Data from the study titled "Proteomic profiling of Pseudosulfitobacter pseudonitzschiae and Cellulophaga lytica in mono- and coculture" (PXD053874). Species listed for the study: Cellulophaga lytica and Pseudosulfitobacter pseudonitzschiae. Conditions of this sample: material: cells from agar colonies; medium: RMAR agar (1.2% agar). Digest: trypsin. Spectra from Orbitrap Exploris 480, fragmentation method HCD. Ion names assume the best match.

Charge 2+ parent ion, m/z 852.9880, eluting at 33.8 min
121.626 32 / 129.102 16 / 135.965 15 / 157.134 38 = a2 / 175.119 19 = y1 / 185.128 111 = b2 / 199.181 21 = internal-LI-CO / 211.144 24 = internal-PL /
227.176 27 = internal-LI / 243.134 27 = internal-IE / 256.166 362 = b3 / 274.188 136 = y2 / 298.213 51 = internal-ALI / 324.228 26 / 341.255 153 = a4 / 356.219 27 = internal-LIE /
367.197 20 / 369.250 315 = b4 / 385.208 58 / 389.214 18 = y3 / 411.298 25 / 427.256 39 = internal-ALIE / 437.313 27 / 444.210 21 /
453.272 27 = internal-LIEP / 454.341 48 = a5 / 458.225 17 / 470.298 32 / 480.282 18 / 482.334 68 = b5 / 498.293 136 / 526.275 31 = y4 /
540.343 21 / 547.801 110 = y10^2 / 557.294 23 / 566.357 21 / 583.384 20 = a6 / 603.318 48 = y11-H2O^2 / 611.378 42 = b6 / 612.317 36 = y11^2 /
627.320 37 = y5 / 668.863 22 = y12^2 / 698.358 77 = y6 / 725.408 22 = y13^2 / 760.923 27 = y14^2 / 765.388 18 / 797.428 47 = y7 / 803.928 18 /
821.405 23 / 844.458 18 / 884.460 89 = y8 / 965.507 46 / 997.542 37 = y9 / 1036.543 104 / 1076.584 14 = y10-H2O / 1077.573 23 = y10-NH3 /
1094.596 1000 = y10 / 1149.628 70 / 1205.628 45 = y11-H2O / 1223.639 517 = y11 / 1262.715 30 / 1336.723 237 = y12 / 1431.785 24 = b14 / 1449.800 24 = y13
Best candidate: LAALIEPLSVATHDVR
Reliability: 99%
Chemical formula: C76H129N21O23
Theoretical neutral mass: 1703.9570 Da
Mass error: +2.6 ppm
Intensity explained: 83%
Cleavages seen: 14 of 15
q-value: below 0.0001
Protein match: L-threonine 3-dehydrogenase (Celly_0408, F0RIB7)
Measured neutral mass: 1703.961 Da
Order taken from the database: L1-A2